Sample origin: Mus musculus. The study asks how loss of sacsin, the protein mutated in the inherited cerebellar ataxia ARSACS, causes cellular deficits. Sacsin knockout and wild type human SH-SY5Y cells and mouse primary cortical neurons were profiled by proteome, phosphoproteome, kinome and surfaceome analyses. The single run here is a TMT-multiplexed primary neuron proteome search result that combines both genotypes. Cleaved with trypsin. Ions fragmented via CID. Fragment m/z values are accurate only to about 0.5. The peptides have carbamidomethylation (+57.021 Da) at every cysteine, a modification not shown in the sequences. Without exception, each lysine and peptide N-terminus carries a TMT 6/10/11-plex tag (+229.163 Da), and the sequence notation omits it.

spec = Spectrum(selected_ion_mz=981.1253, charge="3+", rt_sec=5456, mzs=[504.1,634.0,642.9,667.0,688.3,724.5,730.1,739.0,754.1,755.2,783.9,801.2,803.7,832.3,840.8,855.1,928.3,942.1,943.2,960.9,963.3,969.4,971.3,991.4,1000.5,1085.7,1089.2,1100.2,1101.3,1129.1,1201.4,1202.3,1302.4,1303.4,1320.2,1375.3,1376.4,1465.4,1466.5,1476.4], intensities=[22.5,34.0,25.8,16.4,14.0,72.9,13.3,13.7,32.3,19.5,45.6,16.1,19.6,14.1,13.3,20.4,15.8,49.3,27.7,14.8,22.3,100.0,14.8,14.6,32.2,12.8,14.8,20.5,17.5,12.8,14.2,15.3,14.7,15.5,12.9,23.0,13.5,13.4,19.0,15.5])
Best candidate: TSGPSAAGLETTYTGGN[Deamidated]GFSTSYNSQR 85%
Formula: C121[13C]4H190N33[15N]O48; Monoisotopic mass: 2940.3576 Da; Mass error: -1.2 ppm; Protein match: Protein DOP1A (Dop1a, Q8BL99); Neutral mass: 2940.354 Da; Stretches of unproven order: T1-A6, G8-L9, N17-G18, N24-S25, Q26-R27
Peak annotations: {"504.1": "y4+", "667.0": "y5+", "688.3": "y13++", "730.1": "b6+", "739.0": "y14++", "754.1": "y6+", "755.2": "y6+ 13C", "783.9": "b14++", "801.2": "b7+", "840.8": "b16++", "855.1": "y7+", "942.1": "y8+", "943.2": "y8+ 13C", "971.3": "b9+", "991.4": "b19-H2O++", "1000.5": "b19++", "1089.2": "y9+", "1100.2": "b10+", "1101.3": "b10+ 13C", "1201.4": "b11+", "1302.4": "b12+", "1320.2": "b25++", "1375.3": "y13+", "1376.4": "y13+ 13C", "1465.4": "b13+", "1476.4": "y14+"}